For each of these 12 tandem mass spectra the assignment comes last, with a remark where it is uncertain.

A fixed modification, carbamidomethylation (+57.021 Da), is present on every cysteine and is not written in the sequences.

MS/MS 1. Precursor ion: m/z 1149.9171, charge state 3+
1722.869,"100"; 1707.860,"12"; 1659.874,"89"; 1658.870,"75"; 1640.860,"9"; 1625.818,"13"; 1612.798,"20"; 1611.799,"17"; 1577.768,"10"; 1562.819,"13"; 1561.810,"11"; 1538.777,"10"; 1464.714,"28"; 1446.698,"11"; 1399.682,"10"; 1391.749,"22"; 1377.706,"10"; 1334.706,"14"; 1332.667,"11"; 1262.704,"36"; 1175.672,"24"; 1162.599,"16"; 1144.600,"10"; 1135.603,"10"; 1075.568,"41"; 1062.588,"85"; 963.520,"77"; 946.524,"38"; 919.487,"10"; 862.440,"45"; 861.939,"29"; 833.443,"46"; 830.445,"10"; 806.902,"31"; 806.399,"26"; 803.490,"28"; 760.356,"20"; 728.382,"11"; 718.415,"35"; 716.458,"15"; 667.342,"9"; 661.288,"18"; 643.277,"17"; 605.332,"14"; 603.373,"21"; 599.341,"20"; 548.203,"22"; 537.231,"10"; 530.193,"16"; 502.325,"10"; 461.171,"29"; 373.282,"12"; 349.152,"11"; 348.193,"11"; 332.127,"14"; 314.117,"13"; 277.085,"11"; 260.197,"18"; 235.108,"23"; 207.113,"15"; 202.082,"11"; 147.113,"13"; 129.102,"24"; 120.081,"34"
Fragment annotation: y15+ = 1722.869, y15-CH4SO+ isotope = 1659.874, y9+ = 1062.588, y8+ = 963.520, y15-CH4SO+ = 1658.870, b7+ = 833.443, y15++ isotope = 862.440, b9+ = 1075.568, b8+ = 946.524, y11+ = 1262.704, b6+ = 718.415, immonium F = 120.081, b14++ isotope = 806.902, y15++ = 861.939, internal-PSM(+15.99)E = 461.171, y7+ = 803.490, b13+ = 1464.714, b14++ = 806.399, y1-H2O+ = 129.102, y10+ = 1175.672, b2+ = 235.108, internal-PSM(+15.99)ES = 548.203, y12+ = 1391.749, y5+ = 603.373, b14+ isotope = 1612.798, internal-PSM(+15.99)ESI = 661.288, y2+ = 260.197, b14+ = 1611.799, b10+ = 1162.599, a2+ = 207.113, y6+ = 716.458, b5+ = 605.332, internal-PSM(+15.99) = 332.127, y14+ = 1625.818, y14-CH4SO+ isotope = 1562.819, internal-PSM(+15.99)-H2O = 314.117, y1+ = 147.113, y3+ = 373.282, b15-NH3+ = 1707.860, internal-SN = 202.082, b12-H2O+ = 1332.667, b3+ = 348.193, internal-SNF = 349.152, y14-CH4SO+ = 1561.810, internal-M(+15.99)E = 277.085, b10-H2O+ = 1144.600, y13+ = 1538.777, y4+ = 502.325
Peptide matches: {"SFIKELDIESTSNFLPSM(+15.99)ESIVCSLTEILK isolated at M+1": "99%"}
PTMs: oxidation on M18 | Measured neutral mass: 3446.729 Da (M+1 peak) | Residues whose order the peaks leave open: S1-F2, K4-E5, T11-N13

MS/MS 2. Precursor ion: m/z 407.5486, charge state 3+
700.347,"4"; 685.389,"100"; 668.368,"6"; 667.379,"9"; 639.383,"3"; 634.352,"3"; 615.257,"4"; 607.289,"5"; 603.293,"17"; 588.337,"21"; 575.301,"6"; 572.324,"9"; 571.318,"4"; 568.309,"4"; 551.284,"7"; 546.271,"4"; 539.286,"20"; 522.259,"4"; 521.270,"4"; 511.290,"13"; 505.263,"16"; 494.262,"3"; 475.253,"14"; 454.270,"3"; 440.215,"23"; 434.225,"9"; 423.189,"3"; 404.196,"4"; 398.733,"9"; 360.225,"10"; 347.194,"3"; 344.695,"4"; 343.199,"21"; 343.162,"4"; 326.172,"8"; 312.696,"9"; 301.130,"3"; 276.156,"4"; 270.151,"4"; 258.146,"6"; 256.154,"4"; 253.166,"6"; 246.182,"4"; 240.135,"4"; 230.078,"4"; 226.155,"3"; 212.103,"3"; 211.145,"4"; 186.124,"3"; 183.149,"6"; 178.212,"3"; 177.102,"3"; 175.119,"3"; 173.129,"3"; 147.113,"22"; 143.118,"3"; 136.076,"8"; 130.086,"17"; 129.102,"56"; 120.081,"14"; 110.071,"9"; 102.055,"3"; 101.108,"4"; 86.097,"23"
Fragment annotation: y1-H2O+ = 129.102, immonium L/I = 86.097, y1+ = 147.113, internal-IASA = 343.199, y1-NH3+ = 130.086, b5+ = 603.293, y5+ = 505.263, y4+ = 434.225, b2-NH3+ = 253.166, y2-H2O+ = 258.146, a5+ = 575.301, b4+ = 546.271, y2+ = 276.156, immonium K = 101.108, immonium E = 102.055, y3+ = 347.194
Peptide matches: {"LREM(+15.99)GIASAEK": "99%"}
PTMs: oxidation on M4 | Precursor mass error: +0.7 ppm | Measured neutral mass: 1219.624 Da | Residues whose order the peaks leave open: L1-M4

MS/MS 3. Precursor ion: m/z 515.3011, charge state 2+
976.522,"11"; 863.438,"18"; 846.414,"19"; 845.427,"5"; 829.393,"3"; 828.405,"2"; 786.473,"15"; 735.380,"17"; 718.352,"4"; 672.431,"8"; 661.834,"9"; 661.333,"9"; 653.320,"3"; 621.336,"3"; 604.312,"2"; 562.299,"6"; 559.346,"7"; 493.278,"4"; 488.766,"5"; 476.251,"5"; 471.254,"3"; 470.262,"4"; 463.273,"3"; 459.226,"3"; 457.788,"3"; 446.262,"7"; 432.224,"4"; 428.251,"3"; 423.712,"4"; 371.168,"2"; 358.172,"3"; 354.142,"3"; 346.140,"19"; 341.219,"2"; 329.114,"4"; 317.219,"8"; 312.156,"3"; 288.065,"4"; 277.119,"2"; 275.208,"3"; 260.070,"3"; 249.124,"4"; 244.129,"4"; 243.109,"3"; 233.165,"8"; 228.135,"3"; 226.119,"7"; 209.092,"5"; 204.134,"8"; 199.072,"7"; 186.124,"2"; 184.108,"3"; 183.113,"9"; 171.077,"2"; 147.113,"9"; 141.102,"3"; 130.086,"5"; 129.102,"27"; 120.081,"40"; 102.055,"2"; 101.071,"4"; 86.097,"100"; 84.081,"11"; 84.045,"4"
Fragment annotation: immonium L/I = 86.097, y1-H2O+ = 129.102, y7+ = 786.473, immonium K-NH3 = 84.081, y1+ = 147.113, y6+ = 672.431, y3+ = 317.219, y2+ = 204.134, y5+ = 559.346, b2-H2O+ = 226.119, y4+ = 446.262, y1-NH3+ = 130.086, immonium E-H2O = 84.045, b2+ = 244.129, internal-NLLE = 470.262, y4-H2O+ = 428.251, b4+ = 471.254, b3+ = 358.172, internal-NLL = 341.219, immonium E = 102.055, y2-H2O+ = 186.124
Peptide matches: {"KN(+0.98)NLLEIGK": "98%"}
PTMs: deamidation on N2 | Precursor mass error: +1.0 ppm | Measured neutral mass: 1028.588 Da | Residues whose order the peaks leave open: K1-N2

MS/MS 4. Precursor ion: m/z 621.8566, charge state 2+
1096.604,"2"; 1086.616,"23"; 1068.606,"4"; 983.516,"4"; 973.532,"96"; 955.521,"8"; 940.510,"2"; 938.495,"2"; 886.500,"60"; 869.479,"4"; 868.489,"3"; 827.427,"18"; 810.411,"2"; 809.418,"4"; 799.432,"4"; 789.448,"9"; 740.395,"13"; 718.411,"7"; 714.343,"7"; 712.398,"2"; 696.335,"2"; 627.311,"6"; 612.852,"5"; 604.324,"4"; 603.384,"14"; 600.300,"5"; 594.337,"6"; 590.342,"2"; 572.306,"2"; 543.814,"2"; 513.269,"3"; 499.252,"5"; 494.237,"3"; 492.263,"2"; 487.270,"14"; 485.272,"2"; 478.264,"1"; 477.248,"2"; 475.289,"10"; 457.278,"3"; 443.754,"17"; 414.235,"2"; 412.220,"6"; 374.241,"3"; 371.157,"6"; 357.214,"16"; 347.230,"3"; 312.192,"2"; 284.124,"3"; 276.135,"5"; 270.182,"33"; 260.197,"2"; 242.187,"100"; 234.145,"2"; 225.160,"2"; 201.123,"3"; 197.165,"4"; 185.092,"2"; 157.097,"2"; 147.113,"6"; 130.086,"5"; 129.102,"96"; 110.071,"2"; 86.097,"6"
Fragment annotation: nothing assigned
Peptide matches: unknown
Measured neutral mass: 1241.699 Da

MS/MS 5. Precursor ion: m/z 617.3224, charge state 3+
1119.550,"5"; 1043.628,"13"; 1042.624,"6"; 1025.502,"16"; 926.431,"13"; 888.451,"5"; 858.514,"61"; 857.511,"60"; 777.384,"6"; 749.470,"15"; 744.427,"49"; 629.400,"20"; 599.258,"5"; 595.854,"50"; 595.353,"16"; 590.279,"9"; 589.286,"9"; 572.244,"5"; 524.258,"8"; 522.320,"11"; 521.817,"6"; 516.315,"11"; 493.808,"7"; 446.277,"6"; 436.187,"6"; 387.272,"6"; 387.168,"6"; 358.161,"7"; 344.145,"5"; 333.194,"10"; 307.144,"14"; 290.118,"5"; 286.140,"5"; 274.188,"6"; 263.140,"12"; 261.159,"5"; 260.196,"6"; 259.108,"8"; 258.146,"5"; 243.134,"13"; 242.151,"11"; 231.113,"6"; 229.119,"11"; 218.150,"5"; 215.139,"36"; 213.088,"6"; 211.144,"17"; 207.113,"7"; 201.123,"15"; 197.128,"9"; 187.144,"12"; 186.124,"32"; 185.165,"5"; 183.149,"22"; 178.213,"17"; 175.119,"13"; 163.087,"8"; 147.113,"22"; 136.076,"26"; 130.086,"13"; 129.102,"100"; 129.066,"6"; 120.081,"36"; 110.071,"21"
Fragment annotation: nothing assigned
Peptide matches: unknown
Measured neutral mass: 1848.945 Da

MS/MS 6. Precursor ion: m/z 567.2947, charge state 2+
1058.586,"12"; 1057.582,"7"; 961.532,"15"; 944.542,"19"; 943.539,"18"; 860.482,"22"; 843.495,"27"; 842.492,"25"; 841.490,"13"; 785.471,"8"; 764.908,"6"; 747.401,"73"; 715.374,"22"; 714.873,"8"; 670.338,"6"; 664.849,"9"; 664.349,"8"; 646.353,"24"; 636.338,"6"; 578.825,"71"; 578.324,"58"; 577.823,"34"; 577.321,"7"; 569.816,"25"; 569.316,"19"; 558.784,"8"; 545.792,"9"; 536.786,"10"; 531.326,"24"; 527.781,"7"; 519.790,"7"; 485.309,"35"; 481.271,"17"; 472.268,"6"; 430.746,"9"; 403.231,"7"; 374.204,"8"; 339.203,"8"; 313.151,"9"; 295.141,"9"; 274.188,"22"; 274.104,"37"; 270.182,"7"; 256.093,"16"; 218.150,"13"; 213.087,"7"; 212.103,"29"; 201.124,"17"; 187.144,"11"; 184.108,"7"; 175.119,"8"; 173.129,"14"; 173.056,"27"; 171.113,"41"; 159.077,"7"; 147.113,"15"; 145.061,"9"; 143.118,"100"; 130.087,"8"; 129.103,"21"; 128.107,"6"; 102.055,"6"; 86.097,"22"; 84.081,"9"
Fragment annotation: y6+ = 747.401, y4+ = 531.326, y5+ = 646.353, y7+ = 860.482, immonium L/I = 86.097, y2+ = 274.188, y8++ = 481.271, y8+ = 961.532, immonium K-NH3 = 84.081, y7++ = 430.746, y1+ = 175.119, y6++ = 374.204, y3+ = 403.231, y8-H2O++ = 472.268, immonium E = 102.055
Peptide matches: {"(+42.01)-ETLTDKEVR isolated at M+1": "99%"}
PTMs: acetylation on the N-terminus | Measured neutral mass: 1132.575 Da (M+1 peak) | Residues whose order the peaks leave open: none

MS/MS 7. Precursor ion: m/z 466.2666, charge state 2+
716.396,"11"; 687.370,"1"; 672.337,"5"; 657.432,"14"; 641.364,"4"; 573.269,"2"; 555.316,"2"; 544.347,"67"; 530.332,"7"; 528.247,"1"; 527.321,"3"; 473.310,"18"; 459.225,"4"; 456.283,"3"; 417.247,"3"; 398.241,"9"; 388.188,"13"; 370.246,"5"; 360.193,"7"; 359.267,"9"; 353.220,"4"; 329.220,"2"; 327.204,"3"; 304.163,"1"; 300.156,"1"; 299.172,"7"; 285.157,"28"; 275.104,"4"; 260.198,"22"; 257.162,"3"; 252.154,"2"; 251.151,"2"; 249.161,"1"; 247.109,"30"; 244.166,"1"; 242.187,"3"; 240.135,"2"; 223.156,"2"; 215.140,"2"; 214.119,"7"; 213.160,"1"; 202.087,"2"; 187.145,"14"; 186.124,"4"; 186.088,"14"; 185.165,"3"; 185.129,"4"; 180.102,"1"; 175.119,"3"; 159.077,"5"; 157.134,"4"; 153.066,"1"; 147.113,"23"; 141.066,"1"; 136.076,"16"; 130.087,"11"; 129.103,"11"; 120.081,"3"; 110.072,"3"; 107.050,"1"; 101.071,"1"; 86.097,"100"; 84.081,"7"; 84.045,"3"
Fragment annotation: immonium L/I = 86.097, y5+ = 544.347, a2+ = 247.109, internal-ANV = 285.157, y1+ = 147.113, y2+ = 260.198, y4+ = 473.310, immonium Y = 136.076, internal-AN = 186.088, y6+ = 657.432, b3+ = 388.188, y1-NH3+ = 130.087, y1-H2O+ = 129.103, internal-IANV = 398.241, y3+ = 359.267, internal-IAN = 299.172, a3+ = 360.193, internal-NV = 214.119, immonium K-NH3 = 84.081, b6+ = 672.337, b4+ = 459.225, b2+ = 275.104, internal-IA-CO = 157.134, internal-NV-CO = 186.124, internal-IA = 185.129, y2-H2O+ = 242.187, y4-NH3+ = 456.283, internal-NVI = 327.204, a1+ = 84.045, y5-NH3+ = 527.321, internal-VI-CO = 185.165, b5+ = 573.269, y6++ = 329.220, internal-VI = 213.160
Peptide matches: {"(-18.01)-EYIANVIK": "99%"}
PTMs: cyclisation to pyroglutamate on the N-terminus | Precursor mass error: +1.3 ppm | Measured neutral mass: 930.519 Da | Residues whose order the peaks leave open: E1-Y2

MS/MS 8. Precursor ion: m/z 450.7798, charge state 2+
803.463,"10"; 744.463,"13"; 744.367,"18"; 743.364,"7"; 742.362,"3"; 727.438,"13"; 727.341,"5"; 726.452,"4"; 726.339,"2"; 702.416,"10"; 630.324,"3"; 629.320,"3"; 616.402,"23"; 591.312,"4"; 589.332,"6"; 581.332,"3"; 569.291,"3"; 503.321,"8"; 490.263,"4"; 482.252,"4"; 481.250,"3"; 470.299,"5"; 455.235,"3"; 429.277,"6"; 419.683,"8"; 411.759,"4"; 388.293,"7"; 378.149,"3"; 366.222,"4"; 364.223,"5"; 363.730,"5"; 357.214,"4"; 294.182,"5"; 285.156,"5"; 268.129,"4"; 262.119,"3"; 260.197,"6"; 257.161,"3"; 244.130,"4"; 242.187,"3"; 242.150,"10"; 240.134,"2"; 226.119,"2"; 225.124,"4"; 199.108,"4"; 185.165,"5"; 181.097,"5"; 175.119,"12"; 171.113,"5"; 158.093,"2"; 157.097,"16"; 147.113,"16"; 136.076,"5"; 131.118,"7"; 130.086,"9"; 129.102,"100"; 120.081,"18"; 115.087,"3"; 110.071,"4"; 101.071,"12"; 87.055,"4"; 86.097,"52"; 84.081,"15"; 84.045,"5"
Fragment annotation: y1-H2O+ = 129.102, immonium L/I = 86.097, y5+ = 616.402, y1+ = 147.113, immonium K-NH3 = 84.081, y6-NH3+ = 727.438, y6+ = 744.463, immonium Q = 101.071, y1-NH3+ = 130.086, y3+ = 388.293, y2+ = 260.197, y6-NH3++ = 364.223, immonium Q-NH3 = 84.045, internal-N(+0.98)IKI = 470.299, internal-N(+0.98)IK = 357.214, y2-H2O+ = 242.187
Peptide matches: {"(+42.01)-IQN(+0.98)IKIK isolated at M+1": "90%"}
PTMs: acetylation on the N-terminus and deamidation on N3 | Measured neutral mass: 899.545 Da (M+1 peak) | Residues whose order the peaks leave open: N3-I4

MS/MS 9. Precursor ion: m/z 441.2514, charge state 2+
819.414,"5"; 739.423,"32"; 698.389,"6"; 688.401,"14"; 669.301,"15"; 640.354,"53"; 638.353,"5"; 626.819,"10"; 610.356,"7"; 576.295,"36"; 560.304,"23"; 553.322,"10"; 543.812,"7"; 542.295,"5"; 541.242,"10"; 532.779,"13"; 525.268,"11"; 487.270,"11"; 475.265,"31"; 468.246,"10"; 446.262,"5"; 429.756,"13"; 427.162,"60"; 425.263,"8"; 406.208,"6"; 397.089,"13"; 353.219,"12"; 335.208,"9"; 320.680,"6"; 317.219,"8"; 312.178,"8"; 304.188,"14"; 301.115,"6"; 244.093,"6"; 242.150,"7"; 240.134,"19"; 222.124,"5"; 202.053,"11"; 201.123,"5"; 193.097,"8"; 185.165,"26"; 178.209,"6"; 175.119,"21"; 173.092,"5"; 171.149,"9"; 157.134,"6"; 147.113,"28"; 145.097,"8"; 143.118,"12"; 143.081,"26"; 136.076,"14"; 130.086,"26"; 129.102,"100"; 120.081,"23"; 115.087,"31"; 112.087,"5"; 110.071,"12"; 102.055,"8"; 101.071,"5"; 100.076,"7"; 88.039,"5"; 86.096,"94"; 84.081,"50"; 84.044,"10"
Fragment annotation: immonium L/I = 86.096, y5+ = 640.354, y6+ = 739.423, y1+ = 175.119, immonium H = 110.071, y4+ = 553.322, immonium Q-NH3 = 84.044, y3+ = 425.263, y2+ = 312.178, y5++ = 320.680, immonium Q = 101.071, immonium R-NH3 = 112.087
Peptide matches: {"(+42.01)-VVSQIHR isolated at M+1": "90%"}
PTMs: acetylation on the N-terminus | Measured neutral mass: 880.488 Da (M+1 peak) | Residues whose order the peaks leave open: none

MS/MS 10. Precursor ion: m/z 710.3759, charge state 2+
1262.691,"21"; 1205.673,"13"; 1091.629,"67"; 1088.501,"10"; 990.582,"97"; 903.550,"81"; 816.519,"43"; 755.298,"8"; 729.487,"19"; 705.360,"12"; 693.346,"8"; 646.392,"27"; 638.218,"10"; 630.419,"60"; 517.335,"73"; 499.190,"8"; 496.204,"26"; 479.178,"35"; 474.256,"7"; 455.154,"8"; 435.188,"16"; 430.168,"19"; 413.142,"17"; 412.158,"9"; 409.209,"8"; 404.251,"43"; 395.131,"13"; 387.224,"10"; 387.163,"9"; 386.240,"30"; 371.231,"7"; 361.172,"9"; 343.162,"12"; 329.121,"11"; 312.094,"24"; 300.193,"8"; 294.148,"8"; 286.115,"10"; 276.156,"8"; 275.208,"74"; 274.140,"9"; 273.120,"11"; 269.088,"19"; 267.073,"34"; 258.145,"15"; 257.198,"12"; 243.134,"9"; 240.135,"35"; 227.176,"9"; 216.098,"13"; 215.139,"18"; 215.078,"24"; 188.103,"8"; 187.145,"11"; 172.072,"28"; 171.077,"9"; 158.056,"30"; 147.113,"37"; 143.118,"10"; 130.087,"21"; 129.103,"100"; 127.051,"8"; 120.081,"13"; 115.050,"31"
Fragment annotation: y1-H2O+ = 129.103, y9+ = 990.582, y8+ = 903.550, y2+ = 275.208, y4+ = 517.335, y10+ = 1091.629, y5+ = 630.419, y3+ = 404.251, y7+ = 816.519, y1+ = 147.113, internal-EK-H2O = 240.135, y3-H2O+ = 386.240, internal-GN = 172.072, y12+ = 1262.691, y1-NH3+ = 130.087, y6+ = 729.487, internal-LE-CO = 215.139, internal-EK = 258.145, internal-NT = 216.098, y11+ = 1205.673, y2-H2O+ = 257.198, internal-GNT = 273.120, y3-NH3+ = 387.224, internal-LE = 243.134, internal-IL = 227.176, internal-SSV = 274.140, internal-SSSV = 361.172, internal-NT-CO = 188.103, internal-SVI = 300.193, internal-LEK = 371.231
Peptide matches: {"(+42.01)-N(+0.98)GNTSSSVILEKK": "85%", "other": "15%"}
PTMs: acetylation on the N-terminus and deamidation on N1 | Precursor mass error: +8.4 ppm | Measured neutral mass: 1418.737 Da | Residues whose order the peaks leave open: none

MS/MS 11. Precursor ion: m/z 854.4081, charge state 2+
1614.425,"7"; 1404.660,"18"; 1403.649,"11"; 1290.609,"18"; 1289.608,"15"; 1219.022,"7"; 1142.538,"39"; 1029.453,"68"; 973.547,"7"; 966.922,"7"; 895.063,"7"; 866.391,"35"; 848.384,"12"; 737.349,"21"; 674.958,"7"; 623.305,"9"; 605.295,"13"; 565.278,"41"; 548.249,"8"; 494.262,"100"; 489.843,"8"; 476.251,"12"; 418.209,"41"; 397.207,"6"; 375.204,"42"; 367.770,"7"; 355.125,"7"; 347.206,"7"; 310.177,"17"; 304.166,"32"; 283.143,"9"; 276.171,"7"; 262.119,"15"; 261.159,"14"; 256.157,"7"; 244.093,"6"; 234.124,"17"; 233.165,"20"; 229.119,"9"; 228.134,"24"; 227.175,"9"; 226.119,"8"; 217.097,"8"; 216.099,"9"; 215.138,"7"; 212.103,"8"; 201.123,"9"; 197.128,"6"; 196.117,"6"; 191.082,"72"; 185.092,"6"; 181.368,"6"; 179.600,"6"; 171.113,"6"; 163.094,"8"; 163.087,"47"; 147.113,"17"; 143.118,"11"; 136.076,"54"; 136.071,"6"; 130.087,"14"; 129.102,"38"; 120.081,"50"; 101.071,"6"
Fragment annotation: y4+ = 494.262, y8+ = 1029.453, immonium Y = 136.076, immonium F = 120.081, y9+ = 1142.538, y1-H2O+ = 129.102, y7+ = 866.391, y6+ = 737.349, internal-FL-CO = 233.165, y10+ isotope = 1290.609, y2+ = 310.177, y1+ = 147.113, y10+ = 1289.608, internal-FL = 261.159, y1-NH3+ = 130.087, y5-H2O+ = 605.295, y4-H2O+ = 476.251, y7-H2O+ = 848.384, internal-IN(+0.98)-CO = 201.123, y5+ = 623.305, internal-EN-CO = 216.099, internal-IN(+0.98) = 229.119, internal-EN = 244.093, y3+ = 397.207, internal-PS = 185.092
Peptide matches: {"(+42.01)-FIN(+0.98)FLYENEPSYK isolated at M+1": "90%"}
PTMs: acetylation on the N-terminus and deamidation on N3 | Measured neutral mass: 1706.802 Da (M+1 peak) | Residues whose order the peaks leave open: F1-N3

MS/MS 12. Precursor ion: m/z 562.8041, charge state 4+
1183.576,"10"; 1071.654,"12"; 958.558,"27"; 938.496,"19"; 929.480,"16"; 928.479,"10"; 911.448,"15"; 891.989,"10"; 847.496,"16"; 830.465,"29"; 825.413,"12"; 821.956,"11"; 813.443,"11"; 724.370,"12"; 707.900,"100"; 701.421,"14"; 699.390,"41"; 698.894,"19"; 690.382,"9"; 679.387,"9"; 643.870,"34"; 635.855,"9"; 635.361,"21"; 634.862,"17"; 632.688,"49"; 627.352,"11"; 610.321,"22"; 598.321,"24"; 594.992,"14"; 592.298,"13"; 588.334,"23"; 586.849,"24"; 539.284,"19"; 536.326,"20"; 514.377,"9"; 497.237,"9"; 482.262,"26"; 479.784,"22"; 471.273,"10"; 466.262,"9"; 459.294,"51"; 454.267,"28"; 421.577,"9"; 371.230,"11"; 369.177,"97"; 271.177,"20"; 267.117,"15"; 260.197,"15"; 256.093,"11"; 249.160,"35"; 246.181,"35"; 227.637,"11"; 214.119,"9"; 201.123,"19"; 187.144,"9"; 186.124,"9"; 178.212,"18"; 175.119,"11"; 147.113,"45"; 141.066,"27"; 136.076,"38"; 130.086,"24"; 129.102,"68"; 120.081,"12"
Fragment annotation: nothing assigned
Peptide matches: unknown
Measured neutral mass: 2247.187 Da

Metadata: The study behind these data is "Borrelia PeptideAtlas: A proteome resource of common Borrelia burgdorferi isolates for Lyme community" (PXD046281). The sample analysed here came from Borreliella burgdorferi. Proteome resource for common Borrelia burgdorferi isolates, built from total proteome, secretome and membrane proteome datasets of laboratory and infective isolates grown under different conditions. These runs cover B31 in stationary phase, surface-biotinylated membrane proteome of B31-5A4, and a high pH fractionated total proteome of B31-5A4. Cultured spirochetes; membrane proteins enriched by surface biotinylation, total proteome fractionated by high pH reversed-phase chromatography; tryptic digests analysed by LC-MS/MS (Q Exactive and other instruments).